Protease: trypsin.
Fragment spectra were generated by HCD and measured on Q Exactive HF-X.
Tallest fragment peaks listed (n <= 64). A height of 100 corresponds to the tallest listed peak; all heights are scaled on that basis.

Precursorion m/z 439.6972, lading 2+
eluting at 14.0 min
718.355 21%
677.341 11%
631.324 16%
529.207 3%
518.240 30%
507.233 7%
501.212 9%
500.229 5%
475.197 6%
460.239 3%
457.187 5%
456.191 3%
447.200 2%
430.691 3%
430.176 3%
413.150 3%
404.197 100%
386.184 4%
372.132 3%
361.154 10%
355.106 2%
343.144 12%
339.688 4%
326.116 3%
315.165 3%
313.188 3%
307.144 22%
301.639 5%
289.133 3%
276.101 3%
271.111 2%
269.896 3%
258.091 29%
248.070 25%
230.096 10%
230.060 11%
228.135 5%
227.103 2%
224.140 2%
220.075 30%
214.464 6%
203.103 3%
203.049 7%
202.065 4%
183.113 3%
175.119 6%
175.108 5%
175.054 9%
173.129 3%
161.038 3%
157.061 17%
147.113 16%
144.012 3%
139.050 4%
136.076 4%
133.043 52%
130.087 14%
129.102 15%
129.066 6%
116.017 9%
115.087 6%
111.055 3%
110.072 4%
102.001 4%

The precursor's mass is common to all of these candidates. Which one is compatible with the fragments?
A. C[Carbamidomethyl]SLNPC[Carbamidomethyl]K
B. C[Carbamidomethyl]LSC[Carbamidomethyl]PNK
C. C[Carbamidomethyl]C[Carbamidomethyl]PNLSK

A, sequence C[Carbamidomethyl]SLNPC[Carbamidomethyl]K.

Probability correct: 99%
Ions assigned:
| m/z | ion |
|---|---|
| 129.102 | y1-H2O |
| 130.087 | y1-NH3 |
| 133.043 | a1 |
| 147.113 | y1 |
| 220.075 | a2 |
| 228.135 | int. LN |
| 230.060 | b2-H2O |
| 230.096 | int. PC[Carbamidomethyl]-CO |
| 248.070 | b2 |
| 258.091 | int. PC[Carbamidomethyl] |
| 289.133 | y2-H2O |
| 307.144 | y2 |
| 315.165 | int. SLN |
| 343.144 | b3-H2O |
| 361.154 | b3 |
| 372.132 | int. NPC[Carbamidomethyl] |
| 386.184 | y3-H2O |
| 404.197 | y3 |
| 430.691 | precursor-H2O++ |
| 447.200 | a4 |
| 457.187 | b4-H2O |
| 475.197 | b4 |
| 500.229 | y4-H2O |
| 501.212 | y4-NH3 |
| 518.240 | y4 |
| 631.324 | y5 |
| 718.355 | y6 |